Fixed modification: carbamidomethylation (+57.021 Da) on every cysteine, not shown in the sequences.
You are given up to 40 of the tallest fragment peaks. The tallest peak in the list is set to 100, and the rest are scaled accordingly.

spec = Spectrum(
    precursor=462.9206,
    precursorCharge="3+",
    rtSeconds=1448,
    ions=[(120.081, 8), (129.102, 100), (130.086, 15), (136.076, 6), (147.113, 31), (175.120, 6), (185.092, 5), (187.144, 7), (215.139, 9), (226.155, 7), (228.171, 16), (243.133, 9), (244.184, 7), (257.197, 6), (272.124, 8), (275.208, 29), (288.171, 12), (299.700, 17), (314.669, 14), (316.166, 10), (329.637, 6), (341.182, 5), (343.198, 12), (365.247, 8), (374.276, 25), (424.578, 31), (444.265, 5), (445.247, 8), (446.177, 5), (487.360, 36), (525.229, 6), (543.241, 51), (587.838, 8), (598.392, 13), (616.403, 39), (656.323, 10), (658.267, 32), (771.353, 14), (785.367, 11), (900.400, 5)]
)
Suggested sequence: DPKDSDIEIVKK (very high)
Chemical formula: C60H103N15O22
Calculated mass: 1385.7402 Da
Mass error: -0.2 ppm
Share of listed intensity explained: 84%
Bond coverage: 10 of 11
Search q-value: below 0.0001
Organism: Dicentrarchus labrax
Order not fixed by the main ion series: D4-S5
Interpreted peaks: y1 (147.113); y2 (275.208); y3 (374.276); y4 (487.360); y4++ (244.184); y5 (616.403); y6++ (365.247); y10++ (587.838); y11+++ (424.578); b3 (341.182); b5 (543.241); b5++ (272.124); b6 (658.267); b6++ (329.637); b7 (771.353); b8 (900.400); y1-H2O (129.102); y1-NH3 (130.086); y2-H2O (257.197); y5-H2O (598.392); y5-H2O++ (299.700); b5-H2O (525.229); a2 (185.092); IE-CO internal (215.139); PK internal (226.155); VK internal (228.171); IE internal (243.133); PKDSDI internal (656.323)

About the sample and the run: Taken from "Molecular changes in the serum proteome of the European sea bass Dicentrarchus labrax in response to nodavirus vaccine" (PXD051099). Biological source: Dicentrarchus labrax. Enzyme used for proteolysis: trypsin. MS used: Orbitrap Exploris 480.